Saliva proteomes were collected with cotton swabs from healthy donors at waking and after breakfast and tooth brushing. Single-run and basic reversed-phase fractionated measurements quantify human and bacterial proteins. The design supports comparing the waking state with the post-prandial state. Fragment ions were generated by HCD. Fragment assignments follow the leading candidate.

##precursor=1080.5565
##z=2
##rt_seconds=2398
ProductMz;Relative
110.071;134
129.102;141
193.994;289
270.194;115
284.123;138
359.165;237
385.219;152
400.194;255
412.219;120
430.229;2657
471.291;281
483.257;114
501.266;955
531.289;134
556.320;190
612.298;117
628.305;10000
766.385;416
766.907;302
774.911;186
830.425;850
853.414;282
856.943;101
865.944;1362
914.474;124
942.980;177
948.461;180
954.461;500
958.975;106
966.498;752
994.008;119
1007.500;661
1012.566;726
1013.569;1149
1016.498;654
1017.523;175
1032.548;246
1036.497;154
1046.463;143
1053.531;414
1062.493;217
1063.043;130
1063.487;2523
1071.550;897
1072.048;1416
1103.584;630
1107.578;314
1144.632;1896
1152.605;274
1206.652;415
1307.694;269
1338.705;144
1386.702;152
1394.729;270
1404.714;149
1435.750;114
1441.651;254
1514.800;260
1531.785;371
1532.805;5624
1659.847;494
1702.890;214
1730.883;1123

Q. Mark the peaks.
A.
* 430.229 = y4
* 501.266 = y5 +A
* 766.385 = y7 +HQ
* 853.414 = y8 +S
* 954.461 = y9 +T
* 1053.531 = y10 +V
* 1152.605 = y11 +V
* 1338.705 = y13 +SV
* 1435.750 = y14 +P
* 1532.805 = y15 +P
* 766.907 = y15^2
* 966.498 = y18^2 +RQD
* 385.219 = b3 +LDR
* 628.305 = b5 +QD
* 1107.578 = b10
* 1206.652 = b11 +V
* 1307.694 = b12 +T
* 1394.729 = b13 +S
* 1531.785 = b14 +H
* 1659.847 = b15 +Q
* 830.425 = b15^2
* 1730.883 = b16 +A
* 865.944 = b16^2
* 914.474 = b17^2 +P
* 942.980 = b18^2 +G
* 1007.500 = b19^2 +E
* 129.102 = y1-H2O
* 412.219 = y4-H2O
* 483.257 = y5-H2O
* 612.298 = y6-NH3
* 1036.497 = y10-NH3
* 1514.800 = y15-H2O
* 856.943 = b16-H2O^2
* 1702.890 = a16
* 1071.550 = parent-H2O^2
* 1072.048 = parent-NH3^2
* 284.123 = int PGE
* 400.194 = int DRQ
* 110.071 = imm. H

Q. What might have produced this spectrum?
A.
1) LDRQDPPSVVVTSHQAPGEK - secure

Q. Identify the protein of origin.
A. Zinc-alpha-2-glycoprotein (AZGP1, P25311), residues 201 to 220.